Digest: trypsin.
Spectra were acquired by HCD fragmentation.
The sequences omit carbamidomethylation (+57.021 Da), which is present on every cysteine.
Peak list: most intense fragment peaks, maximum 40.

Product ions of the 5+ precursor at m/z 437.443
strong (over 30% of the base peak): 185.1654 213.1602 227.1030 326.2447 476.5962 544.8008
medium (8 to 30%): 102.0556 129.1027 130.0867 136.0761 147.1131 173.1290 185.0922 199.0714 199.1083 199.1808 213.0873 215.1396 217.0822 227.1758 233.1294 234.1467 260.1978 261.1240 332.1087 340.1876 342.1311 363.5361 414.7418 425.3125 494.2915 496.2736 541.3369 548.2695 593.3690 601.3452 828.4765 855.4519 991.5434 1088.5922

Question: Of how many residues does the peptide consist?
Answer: It contains 19 residues.

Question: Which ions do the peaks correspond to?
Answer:
- y1, 147.11
- y2, 234.15
- y5, 541.34
- y7, 828.48
- y7^2+, 414.74
- y8, 991.54
- y8^2+, 496.27
- y9, 1088.59
- y9^2+, 544.80
- y9^3+, 363.54
- y10^2+, 601.35
- y12^3+, 476.60
- b2, 213.16
- b3, 326.24
- b4, 425.31
- y1-18, 129.10
- y1-17, 130.09
- a2, 185.17
- internal DP-28, 185.09
- internal SE-18, 199.07
- internal PE-28, 199.11
- internal LI-28, 199.18
- internal DP, 213.09
- internal SE, 217.08
- internal PE, 227.10
- internal LI, 227.18
- internal PY-28, 233.13
- internal PY, 261.12
- internal SED, 332.11
- internal PEL, 340.19
- internal EDP, 342.13
- internal PYMR, 548.27
- immonium E, 102.06
- immonium Y, 136.08

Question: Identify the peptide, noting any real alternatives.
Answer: VLIVSEDPELPYMRPPLSK (0.99)

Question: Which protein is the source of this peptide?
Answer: Apoptosis-inducing factor 1, mitochondrial (AIFM1, O95831), residues 159 to 177.

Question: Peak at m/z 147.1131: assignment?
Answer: The peak at m/z 147.1131 comes from y1, that is, the last residue (K), charge 1+.